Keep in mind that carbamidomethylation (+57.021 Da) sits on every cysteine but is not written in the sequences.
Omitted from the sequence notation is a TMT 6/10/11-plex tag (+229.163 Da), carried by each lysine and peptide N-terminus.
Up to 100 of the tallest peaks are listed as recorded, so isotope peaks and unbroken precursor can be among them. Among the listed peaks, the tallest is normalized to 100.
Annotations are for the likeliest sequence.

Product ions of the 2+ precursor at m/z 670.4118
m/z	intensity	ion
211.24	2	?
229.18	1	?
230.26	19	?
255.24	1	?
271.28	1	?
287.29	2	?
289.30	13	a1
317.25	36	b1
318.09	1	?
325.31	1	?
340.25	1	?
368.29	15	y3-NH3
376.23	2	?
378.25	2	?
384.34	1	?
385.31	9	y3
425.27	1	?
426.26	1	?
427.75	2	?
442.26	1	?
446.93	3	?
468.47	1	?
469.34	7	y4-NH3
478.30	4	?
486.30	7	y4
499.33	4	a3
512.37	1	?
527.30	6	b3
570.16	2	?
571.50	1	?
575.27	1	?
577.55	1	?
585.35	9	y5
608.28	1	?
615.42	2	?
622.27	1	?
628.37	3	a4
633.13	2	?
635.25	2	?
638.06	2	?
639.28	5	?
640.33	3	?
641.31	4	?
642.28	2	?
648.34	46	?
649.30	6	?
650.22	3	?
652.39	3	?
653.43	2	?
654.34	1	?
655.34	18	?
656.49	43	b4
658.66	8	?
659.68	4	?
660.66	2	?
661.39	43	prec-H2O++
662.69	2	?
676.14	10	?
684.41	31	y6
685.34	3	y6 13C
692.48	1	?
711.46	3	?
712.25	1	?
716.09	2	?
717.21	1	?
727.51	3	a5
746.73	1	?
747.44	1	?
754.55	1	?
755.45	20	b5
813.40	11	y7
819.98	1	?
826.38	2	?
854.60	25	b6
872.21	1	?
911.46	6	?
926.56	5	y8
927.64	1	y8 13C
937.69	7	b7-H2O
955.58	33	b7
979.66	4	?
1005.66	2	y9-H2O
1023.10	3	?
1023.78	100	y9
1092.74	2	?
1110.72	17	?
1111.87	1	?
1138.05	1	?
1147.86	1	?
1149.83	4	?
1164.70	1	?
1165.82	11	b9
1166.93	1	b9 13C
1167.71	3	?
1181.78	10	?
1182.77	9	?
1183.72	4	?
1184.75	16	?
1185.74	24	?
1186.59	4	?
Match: SPIEVVTPLR (99%)
Calculated monoisotopic mass: 1338.8074 Da
Precursor error: +1.2 ppm
Backbone bonds with an ion: 8 of 9
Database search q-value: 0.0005
Protein: Large subunit ribosomal protein L21e (PAPYR_6954, A0ABQ8ULE5)
Residues: 89-98
Observed mass: 1338.809 Da
Stretches of unproven order: P8-L9

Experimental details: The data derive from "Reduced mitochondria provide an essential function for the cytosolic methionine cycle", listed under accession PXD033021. Organism of origin: Paratrimastix pyriformis. The peptides come from proteins digested with trypsin. For these measurements the instrument was Orbitrap Fusion and fragmentation was done by CID. Expect fragment mass errors of up to 0.5 m/z.